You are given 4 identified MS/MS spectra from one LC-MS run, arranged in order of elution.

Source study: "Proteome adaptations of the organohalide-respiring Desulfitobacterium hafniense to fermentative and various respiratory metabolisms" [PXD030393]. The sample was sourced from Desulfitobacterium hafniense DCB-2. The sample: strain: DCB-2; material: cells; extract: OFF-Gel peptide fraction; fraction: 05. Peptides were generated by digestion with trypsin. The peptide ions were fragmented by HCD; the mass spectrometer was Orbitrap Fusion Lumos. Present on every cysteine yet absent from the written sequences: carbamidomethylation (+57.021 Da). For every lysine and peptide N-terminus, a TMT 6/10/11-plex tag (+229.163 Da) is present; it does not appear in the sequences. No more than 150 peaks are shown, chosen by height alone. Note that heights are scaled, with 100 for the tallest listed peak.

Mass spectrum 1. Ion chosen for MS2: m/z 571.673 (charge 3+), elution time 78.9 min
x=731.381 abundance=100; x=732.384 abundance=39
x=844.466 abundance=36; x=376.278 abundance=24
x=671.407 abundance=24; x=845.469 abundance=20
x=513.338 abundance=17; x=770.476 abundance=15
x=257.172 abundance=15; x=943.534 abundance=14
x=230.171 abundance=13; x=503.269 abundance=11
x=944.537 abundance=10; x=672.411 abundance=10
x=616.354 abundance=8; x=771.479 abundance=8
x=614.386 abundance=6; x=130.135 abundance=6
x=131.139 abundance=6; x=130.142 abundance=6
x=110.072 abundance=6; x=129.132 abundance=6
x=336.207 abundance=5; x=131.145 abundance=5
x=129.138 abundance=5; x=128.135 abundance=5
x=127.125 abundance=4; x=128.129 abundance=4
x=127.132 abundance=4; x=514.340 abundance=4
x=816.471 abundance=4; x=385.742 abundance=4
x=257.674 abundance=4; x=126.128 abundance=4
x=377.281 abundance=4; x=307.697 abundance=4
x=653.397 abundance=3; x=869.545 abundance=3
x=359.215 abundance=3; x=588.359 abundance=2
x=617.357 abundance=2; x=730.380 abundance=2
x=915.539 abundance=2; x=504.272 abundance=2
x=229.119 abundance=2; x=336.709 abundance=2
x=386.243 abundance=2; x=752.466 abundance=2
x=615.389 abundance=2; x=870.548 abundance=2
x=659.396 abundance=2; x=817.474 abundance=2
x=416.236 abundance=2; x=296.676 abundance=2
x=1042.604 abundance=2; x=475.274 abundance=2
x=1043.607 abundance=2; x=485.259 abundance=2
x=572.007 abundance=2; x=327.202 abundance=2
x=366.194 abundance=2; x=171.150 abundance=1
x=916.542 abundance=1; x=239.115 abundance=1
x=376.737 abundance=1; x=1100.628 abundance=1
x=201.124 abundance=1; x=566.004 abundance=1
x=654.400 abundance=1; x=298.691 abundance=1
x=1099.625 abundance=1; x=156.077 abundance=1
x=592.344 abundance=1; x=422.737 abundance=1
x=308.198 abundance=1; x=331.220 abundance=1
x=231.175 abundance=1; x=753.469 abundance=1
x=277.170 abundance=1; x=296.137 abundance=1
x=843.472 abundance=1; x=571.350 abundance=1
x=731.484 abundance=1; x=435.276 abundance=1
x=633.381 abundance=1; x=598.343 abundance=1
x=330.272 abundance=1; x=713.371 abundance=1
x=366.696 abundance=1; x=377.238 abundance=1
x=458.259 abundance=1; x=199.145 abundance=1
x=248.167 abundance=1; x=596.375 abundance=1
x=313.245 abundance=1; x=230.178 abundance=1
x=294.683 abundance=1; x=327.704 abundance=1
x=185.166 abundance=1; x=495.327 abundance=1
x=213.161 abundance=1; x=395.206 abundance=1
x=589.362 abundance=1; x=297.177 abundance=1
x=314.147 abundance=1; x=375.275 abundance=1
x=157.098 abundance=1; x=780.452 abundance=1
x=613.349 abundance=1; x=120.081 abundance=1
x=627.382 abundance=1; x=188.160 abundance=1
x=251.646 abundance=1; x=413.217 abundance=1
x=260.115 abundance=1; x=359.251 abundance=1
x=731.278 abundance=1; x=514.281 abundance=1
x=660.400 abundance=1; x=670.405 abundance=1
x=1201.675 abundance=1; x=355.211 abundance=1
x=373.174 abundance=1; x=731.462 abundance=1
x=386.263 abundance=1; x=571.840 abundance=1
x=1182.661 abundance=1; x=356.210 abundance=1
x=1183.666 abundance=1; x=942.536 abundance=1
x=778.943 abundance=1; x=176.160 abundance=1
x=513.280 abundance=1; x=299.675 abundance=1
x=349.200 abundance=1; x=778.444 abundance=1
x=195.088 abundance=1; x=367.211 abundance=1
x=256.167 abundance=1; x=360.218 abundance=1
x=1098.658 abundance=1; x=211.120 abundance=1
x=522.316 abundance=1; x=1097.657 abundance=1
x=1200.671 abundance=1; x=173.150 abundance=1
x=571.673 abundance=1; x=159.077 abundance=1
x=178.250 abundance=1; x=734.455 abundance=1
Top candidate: EGSIDIVVGTHK (99%)
Matched peaks:
- H immonium, 110.072
- tag reporter, 126.128
- tag reporter, 127.125
- tag reporter, 127.132
- tag reporter, 128.129
- tag reporter, 128.135
- tag reporter, 129.132
- tag reporter, 129.138
- tag reporter, 130.135
- tag reporter, 130.142
- tag reporter, 131.139
- tag reporter, 131.145
- VG internal, 157.098
- GT internal, 159.077
- VV-CO internal, 171.150
- IV-CO internal, 185.166
- VV internal, 199.145
- SI internal, 201.124
- TH-CO internal, 211.120
- IV internal, 213.161
- ID internal, 229.119
- tag ion, 230.171
- tag ion 13C, 231.175
- TH internal, 239.115
- VVG internal, 256.167
- y2++, 257.172
- y2++ 13C, 257.674
- GTH internal, 296.137
- y3-H2O++, 298.691
- y3++, 307.697
- y3++ 13C, 308.198
- y4-H2O++, 327.202
- y4-H2O++ 13C, 327.704
- a1+, 331.220
- y4++, 336.207
- y4++ 13C, 336.709
- b1+, 359.215
- y1-NH3+, 359.251
- b1+ 13C, 360.218
- GSID internal, 373.174
- y1+, 376.278
- y5-H2O++, 376.737
- y5-H2O++ 13C, 377.238
- y1+ 13C, 377.281
- y5++, 385.742
- y5++ 13C, 386.243
- VGTH internal, 395.206
- b2+, 416.236
- y6++, 435.276
- a3+, 475.274
- b3-H2O+, 485.259
- y2-H2O+, 495.327
- b3+, 503.269
- b3+ 13C, 504.272
- y2+, 513.338
- y2+ 13C, 514.340
- precursor+++, 571.673
- a4+, 588.359
- a4+ 13C, 589.362
- y3-H2O+, 596.375
- b4-H2O+, 598.343
- y3+, 614.386
- y3+ 13C, 615.389
- b4+, 616.354
- b4+ 13C, 617.357
- y4-H2O+, 653.397
- y4-H2O+ 13C, 654.400
- y4+, 671.407
- y4+ 13C, 672.411
- b5-H2O+, 713.371
- b5+, 731.381
- b5+ 13C, 732.384
- y5-H2O+, 752.466
- y5-H2O+ 13C, 753.469
- y5+, 770.476
- y5+ 13C, 771.479
- a6+, 816.471
- a6+ 13C, 817.474
- b6+, 844.466
- b6+ 13C, 845.469
- y6+, 869.545
- y6+ 13C, 870.548
- a7+, 915.539
- a7+ 13C, 916.542
- b7+, 943.534
- b7+ 13C, 944.537
- b8+, 1042.604
- b8+ 13C, 1043.607
- y8+, 1097.657
- y8+ 13C, 1098.658
- b9+, 1099.625
- b9+ 13C, 1100.628
- b10-H2O+, 1182.661
- b10-H2O+ 13C, 1183.666
- b10+, 1200.671
- b10+ 13C, 1201.675

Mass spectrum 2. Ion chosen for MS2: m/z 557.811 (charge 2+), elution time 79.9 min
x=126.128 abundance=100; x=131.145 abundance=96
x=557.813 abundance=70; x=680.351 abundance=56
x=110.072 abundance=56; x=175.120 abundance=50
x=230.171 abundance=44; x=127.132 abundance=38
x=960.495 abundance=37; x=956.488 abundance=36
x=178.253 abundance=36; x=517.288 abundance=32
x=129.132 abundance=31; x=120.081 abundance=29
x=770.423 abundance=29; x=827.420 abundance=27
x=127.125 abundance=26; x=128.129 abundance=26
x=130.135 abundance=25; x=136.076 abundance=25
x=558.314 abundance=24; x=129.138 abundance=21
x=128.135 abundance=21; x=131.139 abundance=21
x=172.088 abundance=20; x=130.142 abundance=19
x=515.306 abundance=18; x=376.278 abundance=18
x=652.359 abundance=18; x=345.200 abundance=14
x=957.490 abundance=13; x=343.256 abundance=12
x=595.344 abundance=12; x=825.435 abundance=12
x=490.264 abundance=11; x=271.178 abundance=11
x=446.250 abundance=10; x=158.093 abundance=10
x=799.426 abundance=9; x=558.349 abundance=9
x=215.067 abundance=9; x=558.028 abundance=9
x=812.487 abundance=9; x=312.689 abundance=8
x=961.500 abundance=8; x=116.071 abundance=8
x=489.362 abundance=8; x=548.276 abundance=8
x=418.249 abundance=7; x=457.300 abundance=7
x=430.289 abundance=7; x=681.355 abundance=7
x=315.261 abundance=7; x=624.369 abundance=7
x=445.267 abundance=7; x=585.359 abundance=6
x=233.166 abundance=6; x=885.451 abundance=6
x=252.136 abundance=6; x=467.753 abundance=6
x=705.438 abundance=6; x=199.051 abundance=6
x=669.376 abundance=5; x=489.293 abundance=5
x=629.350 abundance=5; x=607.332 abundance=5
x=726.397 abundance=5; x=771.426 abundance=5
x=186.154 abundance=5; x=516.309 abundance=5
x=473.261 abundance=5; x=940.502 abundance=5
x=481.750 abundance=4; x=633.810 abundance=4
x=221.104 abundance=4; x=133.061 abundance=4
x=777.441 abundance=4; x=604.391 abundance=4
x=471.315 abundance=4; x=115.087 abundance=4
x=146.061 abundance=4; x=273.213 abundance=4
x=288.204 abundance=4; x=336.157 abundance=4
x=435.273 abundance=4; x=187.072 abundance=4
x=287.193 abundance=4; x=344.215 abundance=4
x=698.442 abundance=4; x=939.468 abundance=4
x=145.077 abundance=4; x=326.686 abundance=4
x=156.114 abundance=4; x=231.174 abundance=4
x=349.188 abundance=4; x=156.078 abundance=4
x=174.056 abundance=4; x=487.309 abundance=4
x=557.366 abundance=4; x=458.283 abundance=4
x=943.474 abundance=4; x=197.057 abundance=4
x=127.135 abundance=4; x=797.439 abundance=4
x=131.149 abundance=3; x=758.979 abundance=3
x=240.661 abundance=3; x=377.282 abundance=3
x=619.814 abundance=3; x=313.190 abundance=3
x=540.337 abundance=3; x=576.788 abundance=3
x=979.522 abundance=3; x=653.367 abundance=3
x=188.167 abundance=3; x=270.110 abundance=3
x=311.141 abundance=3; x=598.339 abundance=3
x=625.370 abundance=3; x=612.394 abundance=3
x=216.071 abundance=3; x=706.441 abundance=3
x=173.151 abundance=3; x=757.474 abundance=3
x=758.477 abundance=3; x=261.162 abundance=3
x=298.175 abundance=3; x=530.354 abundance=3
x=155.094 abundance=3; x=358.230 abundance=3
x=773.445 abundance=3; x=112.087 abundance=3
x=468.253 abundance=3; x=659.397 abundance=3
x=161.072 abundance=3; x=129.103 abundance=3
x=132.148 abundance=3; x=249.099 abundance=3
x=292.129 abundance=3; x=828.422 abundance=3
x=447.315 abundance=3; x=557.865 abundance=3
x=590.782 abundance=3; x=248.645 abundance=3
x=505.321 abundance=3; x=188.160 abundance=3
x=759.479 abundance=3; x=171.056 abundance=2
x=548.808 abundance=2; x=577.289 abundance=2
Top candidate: DTAYFLR (99%)
Matched peaks:
- R-NH3 immonium, 112.087
- F immonium, 120.081
- tag reporter, 126.128
- tag reporter, 127.125
- tag reporter, 127.132
- tag reporter, 127.135
- tag reporter, 128.129
- tag reporter, 128.135
- tag reporter, 129.132
- tag reporter, 129.138
- tag reporter, 130.135
- tag reporter, 130.142
- tag reporter, 131.139
- tag reporter, 131.145
- tag reporter, 131.149
- tag reporter 13C, 132.148
- Y immonium, 136.076
- y1-NH3+, 158.093
- y1+, 175.120
- tag ion, 230.171
- tag ion 13C, 231.174
- y2-NH3+, 271.178
- y2+, 288.204
- TAY internal, 336.157
- b1+, 345.200
- a2+, 418.249
- y3+, 435.273
- b2+, 446.250
- a3+, 489.293
- b3+, 517.288
- precursor-H2O++, 548.808
- precursor++, 557.813
- precursor++ 13C, 558.314
- y4+, 598.339
- y5-NH3+, 652.359
- y5-NH3+ 13C, 653.367
- y5+, 669.376
- b4+, 680.351
- b4+ 13C, 681.355
- y6+, 770.423
- y6+ 13C, 771.426
- a5+, 799.426
- b5+, 827.420
- b5+ 13C, 828.422
- b6+, 940.502

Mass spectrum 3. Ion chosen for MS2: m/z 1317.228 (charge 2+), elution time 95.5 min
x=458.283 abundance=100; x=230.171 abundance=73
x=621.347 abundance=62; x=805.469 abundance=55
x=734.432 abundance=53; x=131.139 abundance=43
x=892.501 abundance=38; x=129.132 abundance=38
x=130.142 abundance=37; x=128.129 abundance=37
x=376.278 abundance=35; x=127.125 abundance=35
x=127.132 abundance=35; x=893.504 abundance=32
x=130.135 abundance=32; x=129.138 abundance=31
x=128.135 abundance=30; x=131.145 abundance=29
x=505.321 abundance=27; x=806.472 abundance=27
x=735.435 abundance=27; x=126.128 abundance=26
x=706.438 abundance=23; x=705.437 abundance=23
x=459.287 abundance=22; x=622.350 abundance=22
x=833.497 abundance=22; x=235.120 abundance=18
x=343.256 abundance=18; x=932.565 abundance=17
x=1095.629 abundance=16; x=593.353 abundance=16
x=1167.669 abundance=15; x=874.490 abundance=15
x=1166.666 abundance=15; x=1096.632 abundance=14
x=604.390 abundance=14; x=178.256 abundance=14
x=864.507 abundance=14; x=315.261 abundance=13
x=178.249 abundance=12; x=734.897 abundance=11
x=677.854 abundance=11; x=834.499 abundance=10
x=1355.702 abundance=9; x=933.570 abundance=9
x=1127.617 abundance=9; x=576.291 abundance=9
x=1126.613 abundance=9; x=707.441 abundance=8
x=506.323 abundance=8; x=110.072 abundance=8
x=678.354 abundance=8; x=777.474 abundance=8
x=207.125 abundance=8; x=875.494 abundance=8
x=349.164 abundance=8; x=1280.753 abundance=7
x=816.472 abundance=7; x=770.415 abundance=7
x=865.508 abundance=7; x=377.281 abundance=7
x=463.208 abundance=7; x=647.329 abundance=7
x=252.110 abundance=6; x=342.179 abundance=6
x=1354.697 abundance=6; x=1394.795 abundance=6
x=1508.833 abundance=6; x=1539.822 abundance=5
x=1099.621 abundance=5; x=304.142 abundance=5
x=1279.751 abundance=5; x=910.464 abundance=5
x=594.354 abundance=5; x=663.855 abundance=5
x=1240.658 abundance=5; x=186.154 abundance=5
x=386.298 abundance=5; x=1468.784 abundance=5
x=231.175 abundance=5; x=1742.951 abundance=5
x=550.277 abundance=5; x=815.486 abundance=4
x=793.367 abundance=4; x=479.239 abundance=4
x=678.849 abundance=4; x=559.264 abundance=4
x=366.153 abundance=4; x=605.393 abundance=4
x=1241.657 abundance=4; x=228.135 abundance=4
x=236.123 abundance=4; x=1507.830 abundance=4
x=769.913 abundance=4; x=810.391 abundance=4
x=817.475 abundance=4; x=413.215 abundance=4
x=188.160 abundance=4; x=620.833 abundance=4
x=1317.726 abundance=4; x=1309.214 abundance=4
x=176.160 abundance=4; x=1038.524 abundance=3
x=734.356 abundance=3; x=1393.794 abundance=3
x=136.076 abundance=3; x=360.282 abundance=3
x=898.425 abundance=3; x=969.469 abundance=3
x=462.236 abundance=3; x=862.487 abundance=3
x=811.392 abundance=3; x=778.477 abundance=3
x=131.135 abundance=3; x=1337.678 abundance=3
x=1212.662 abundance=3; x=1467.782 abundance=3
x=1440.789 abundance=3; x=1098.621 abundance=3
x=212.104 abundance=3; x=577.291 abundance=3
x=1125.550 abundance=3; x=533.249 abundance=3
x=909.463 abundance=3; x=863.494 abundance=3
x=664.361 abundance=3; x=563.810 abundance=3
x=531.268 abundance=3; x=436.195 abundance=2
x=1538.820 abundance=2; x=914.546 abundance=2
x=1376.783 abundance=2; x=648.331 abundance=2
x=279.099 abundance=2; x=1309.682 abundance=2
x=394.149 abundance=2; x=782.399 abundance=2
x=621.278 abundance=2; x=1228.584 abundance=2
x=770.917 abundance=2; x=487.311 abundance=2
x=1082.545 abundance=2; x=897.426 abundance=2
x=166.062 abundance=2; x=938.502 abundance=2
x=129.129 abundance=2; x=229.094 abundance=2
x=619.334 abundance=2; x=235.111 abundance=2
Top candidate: LDYLASPHNNLAYVQTVEK (99%)
Matched peaks:
- H immonium, 110.072
- tag reporter, 126.128
- tag reporter, 127.125
- tag reporter, 127.132
- tag reporter, 128.129
- tag reporter, 128.135
- tag reporter, 129.129
- tag reporter, 129.132
- tag reporter, 129.138
- tag reporter, 130.135
- tag reporter, 130.142
- tag reporter, 131.135
- tag reporter, 131.139
- tag reporter, 131.145
- Y immonium, 136.076
- PH-CO internal, 207.125
- NL internal, 228.135
- NN internal, 229.094
- tag ion, 230.171
- tag ion 13C, 231.175
- AY internal, 235.111
- PH internal, 235.120
- PH internal 13C, 236.123
- HN internal, 252.110
- DY internal, 279.099
- a1+, 315.261
- NNL internal, 342.179
- b1+, 343.256
- PHN internal, 349.164
- HNN internal, 366.153
- y1+, 376.278
- y1+ 13C, 377.281
- NNLA internal, 413.215
- SPHN internal, 436.195
- b2+, 458.283
- b2+ 13C, 459.287
- NLAY internal, 462.236
- PHNN internal, 463.208
- HNNL internal, 479.239
- y2-H2O+, 487.311
- y2+, 505.321
- y2+ 13C, 506.323
- PHNNL internal, 576.291
- PHNNL internal 13C, 577.291
- a3+, 593.353
- a3+ 13C, 594.354
- y3+, 604.390
- y3+ 13C, 605.393
- b9++, 620.833
- b3+, 621.347
- b3+ 13C, 622.350
- PHNNLA internal, 647.329
- PHNNLA internal 13C, 648.331
- b10++, 677.854
- b10++ 13C, 678.354
- y4+, 705.437
- a4+, 706.438
- a4+ 13C, 707.441
- b4+, 734.432
- b4+ 13C, 735.435
- b12++, 769.913
- b12++ 13C, 770.415
- b12++ 13C2, 770.917
- a5+, 777.474
- a5+ 13C, 778.477
- b5+, 805.469
- b5+ 13C, 806.472
- y5-H2O+, 815.486
- y5-NH3+, 816.472
- y5-NH3+ 13C, 817.475
- y5+, 833.497
- y5+ 13C, 834.499
- a6+, 864.507
- a6+ 13C, 865.508
- b6-H2O+, 874.490
- b6-H2O+ 13C, 875.494
- b6+, 892.501
- b6+ 13C, 893.504
- y6-H2O+, 914.546
- y6+, 932.565
- y6+ 13C, 933.570
- y7+, 1095.629
- y7+ 13C, 1096.632
- a8+, 1098.621
- b8+, 1126.613
- b8+ 13C, 1127.617
- y8+, 1166.666
- y8+ 13C, 1167.669
- a9+, 1212.662
- b9+, 1240.658
- b9+ 13C, 1241.657
- y9+, 1279.751
- y9+ 13C, 1280.753
- b10-NH3+, 1337.678
- b10+, 1354.697
- b10+ 13C, 1355.702
- y10+, 1393.794
- y10+ 13C, 1394.795
- b11+, 1467.782
- b11+ 13C, 1468.784
- y11+, 1507.830
- y11+ 13C, 1508.833
- b12+, 1538.820

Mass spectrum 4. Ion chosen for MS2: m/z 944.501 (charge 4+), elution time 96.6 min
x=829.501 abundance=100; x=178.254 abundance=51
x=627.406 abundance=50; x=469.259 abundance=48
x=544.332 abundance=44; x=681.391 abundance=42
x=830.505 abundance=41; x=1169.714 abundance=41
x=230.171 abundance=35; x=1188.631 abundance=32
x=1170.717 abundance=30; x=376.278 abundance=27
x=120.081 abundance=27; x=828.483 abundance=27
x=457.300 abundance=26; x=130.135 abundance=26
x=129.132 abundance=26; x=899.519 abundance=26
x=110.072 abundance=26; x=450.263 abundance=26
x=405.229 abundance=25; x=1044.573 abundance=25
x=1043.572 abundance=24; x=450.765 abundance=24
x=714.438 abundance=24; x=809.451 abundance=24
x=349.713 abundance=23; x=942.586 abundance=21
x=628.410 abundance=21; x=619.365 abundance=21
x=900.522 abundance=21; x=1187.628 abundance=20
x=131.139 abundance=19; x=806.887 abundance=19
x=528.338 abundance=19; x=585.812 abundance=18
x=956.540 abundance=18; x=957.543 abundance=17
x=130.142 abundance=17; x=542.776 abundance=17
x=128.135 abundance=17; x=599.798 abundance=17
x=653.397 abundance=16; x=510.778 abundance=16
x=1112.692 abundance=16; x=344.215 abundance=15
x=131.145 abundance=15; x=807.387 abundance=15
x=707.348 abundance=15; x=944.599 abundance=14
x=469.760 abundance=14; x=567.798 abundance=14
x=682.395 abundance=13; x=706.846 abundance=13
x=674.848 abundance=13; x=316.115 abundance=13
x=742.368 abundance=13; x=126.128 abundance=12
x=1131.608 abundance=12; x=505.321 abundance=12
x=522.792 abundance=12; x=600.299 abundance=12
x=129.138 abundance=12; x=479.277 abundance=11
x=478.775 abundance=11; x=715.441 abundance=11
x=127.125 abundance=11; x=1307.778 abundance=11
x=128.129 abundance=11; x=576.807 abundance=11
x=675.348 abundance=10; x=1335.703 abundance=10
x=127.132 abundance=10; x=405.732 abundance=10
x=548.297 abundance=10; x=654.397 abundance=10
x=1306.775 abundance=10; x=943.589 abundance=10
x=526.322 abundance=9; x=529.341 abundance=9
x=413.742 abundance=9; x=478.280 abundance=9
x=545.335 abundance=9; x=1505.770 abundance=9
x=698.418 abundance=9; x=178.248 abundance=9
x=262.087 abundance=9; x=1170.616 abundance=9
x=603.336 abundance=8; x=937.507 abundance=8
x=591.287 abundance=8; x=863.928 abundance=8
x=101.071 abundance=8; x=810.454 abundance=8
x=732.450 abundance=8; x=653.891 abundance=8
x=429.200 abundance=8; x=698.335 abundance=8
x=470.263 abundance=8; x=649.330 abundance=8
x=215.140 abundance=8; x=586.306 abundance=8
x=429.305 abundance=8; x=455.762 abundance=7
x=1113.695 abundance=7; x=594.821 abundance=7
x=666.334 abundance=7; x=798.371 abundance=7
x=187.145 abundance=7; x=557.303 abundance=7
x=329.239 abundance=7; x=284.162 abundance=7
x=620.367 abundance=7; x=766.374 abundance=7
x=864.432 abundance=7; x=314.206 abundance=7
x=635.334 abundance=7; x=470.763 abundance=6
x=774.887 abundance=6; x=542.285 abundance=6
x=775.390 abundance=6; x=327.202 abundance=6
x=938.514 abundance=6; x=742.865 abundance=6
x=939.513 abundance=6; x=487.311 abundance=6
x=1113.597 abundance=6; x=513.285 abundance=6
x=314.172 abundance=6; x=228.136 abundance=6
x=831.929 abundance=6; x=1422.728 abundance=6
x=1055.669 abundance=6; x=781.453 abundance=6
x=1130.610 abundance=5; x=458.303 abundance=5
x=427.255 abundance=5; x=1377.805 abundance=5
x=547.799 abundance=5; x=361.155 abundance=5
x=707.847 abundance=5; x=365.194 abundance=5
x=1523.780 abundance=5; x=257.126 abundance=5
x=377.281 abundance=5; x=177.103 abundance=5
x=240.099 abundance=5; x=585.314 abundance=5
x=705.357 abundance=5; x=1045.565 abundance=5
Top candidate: NLSHQQM(+15.99)NVDAELLINAM(+15.99)NAHGGILPLNEK (99%)
Matched peaks:
- Q immonium, 101.071
- H immonium, 110.072
- tag reporter, 126.128
- tag reporter, 127.125
- tag reporter, 127.132
- tag reporter, 128.129
- tag reporter, 128.135
- tag reporter, 129.132
- tag reporter, 129.138
- tag reporter, 130.135
- tag reporter, 130.142
- tag reporter, 131.139
- tag reporter, 131.145
- IN internal, 228.136
- tag ion, 230.171
- QQ internal, 257.126
- M(+15.99)N internal, 262.087
- AEL internal, 314.172
- DAE internal, 316.115
- b1+, 344.215
- M(+15.99)NV internal, 361.155
- HGGI internal, 365.194
- y1+, 376.278
- y1+ 13C, 377.281
- b5++, 405.229
- b5++ 13C, 405.732
- AELL internal, 427.255
- DAEL internal, 429.200
- a2+, 429.305
- b2+, 457.300
- b2+ 13C, 458.303
- b6++, 469.259
- b6++ 13C, 469.760
- b6++ 13C2, 470.263
- b6++ 13C3, 470.763
- y2-H2O+, 487.311
- y2+, 505.321
- b3-H2O+, 526.322
- y7++, 528.338
- b7++, 542.776
- b3+, 544.332
- b3+ 13C, 545.335
- b8-NH3++, 591.287
- b8++, 599.798
- b8++ 13C, 600.299
- y3+, 619.365
- y3+ 13C, 620.367
- b9++, 649.330
- a4+, 653.397
- a4+ 13C, 654.397
- b4+, 681.391
- b4+ 13C, 682.395
- b10-NH3++, 698.335
- b10++, 706.846
- b10++ 13C, 707.348
- b10++ 13C2, 707.847
- y4-H2O+, 714.438
- y4-H2O+ 13C, 715.441
- y4+, 732.450
- b11++, 742.368
- b11++ 13C, 742.865
- a5+, 781.453
- b12-NH3++, 798.371
- b12++, 806.887
- b12++ 13C, 807.387
- b5+, 809.451
- b5+ 13C, 810.454
- y5+, 829.501
- y5+ 13C, 830.505
- b6+, 937.507
- b6+ 13C, 938.514
- b6+ 13C2, 939.513
- y6+, 942.586
- y6+ 13C, 943.589
- y7+, 1055.669
- y8+, 1112.692
- y8+ 13C, 1113.695
- y9+, 1169.714
- y9+ 13C, 1170.717
- y10+, 1306.775
- y10+ 13C, 1307.778
- y11+, 1377.805